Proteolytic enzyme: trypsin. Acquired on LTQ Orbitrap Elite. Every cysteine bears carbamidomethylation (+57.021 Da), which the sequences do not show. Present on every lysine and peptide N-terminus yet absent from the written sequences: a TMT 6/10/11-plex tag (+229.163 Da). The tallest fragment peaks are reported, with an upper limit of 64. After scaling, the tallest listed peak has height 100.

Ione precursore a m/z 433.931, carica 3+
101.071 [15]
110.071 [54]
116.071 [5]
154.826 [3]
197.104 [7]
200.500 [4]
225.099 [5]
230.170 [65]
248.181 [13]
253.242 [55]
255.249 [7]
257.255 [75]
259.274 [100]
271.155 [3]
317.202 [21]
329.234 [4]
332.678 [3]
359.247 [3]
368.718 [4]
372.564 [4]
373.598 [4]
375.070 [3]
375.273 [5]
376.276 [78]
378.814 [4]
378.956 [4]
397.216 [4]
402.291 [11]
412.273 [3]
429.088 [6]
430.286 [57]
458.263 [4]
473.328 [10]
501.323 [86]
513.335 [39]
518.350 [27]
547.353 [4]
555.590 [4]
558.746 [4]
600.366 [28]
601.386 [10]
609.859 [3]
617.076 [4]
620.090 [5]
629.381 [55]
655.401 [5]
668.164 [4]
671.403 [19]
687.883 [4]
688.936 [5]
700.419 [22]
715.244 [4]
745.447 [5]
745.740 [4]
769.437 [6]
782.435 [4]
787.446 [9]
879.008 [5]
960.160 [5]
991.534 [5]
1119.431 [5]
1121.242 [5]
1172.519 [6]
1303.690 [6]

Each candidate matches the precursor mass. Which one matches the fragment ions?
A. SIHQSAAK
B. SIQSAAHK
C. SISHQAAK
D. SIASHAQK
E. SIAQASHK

E, peptide SIAQASHK.

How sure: very strong
Explained peaks: 501.32 is b3 | 376.28 is y1 | 230.17 is intact tag | 430.29 is b2 | 629.38 is b4 | 110.07 is H immonium | 513.34 is y2 | 600.37 is y3 | 700.42 is b5 | 317.20 is b1 | 671.40 is y4 | 101.07 is Q immonium | 402.29 is a2 | 601.39 is a4 | 473.33 is a3 | 787.45 is b6 | 197.10 is internal SH-CO | 769.44 is b6-H2O | 225.10 is internal SH | 782.44 is y5-NH3 | 359.25 is y1-NH3 | 412.27 is b2-H2O